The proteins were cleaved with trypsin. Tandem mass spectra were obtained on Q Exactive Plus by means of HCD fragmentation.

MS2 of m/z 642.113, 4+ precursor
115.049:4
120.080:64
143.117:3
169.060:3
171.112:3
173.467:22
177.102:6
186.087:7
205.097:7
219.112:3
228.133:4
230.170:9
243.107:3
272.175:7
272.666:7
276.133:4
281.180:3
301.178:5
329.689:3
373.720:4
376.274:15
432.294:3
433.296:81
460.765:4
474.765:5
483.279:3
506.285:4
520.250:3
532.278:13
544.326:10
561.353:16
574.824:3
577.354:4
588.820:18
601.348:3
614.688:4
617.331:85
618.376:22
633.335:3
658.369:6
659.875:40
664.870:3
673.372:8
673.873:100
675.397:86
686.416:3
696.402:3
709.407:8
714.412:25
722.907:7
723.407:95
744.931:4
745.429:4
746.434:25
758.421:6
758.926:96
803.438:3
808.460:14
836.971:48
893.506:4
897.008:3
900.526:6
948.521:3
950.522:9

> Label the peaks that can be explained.
376.274 [y1 +K[TMT6plex]], 433.296 [y2 +G], 561.353 [y3 +Q], 281.180 [y3++], 618.376 [y4 +G], 675.397 [y5 +G], 746.434 [y6 +A], 373.720 [y6++], 893.506 [y7 +F], 950.522 [y8 +G], 577.354 [b3 +[TMT6plex]-FLS], 714.412 [b4 +H], 948.521 [b6 +PH], 474.765 [b6++], 532.278 [b7++ +D], 588.820 [b8++ +L], 617.331 [b9++ +G], 673.873 [b10++ +I], 723.407 [b11++ +V], 758.926 [b12++ +A], 506.285 [b12+++], 808.460 [b13++ +V], 836.971 [b14++ +G], 544.326 [y3-NH3], 272.666 [y3-NH3++], 601.348 [y4-NH3], 301.178 [y4-NH3++], 658.369 [y5-NH3], 329.689 [y5-NH3++], 696.402 [b4-H2O], 664.870 [b10-H2O++], 686.416 [a4], 115.049 [internal-GG], 143.117 [internal-LG-CO], 171.112 [internal-LG], 177.102 [internal-GF-CO], 186.087 [internal-GQ], 205.097 [internal-GF], 219.112 [internal-FA], 228.133 [internal-AVG], 243.107 [internal-GGQ], 276.133 [internal-GFA], 520.250 [internal-PHDLG], 633.335 [internal-PHDLGI], 120.080 [F immonium], 230.170 [whole tag]

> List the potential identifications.
[TMT6plex]-FLSHPHDLGIVAVGFAGGQGK[TMT6plex]
Confidence: 0.99
Other possibilities: none

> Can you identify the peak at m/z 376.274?
That's y1 at m/z 376.274, in other words the last residue (K), charge 1+.

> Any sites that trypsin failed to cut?
No site was missed.

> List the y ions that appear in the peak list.
y1, y2, y3, y4, y5, y6, y7 and y8.

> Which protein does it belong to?
Arginase (CTHT_0049080, G0SB67, Chaetomium thermophilum), residues 52 to 72.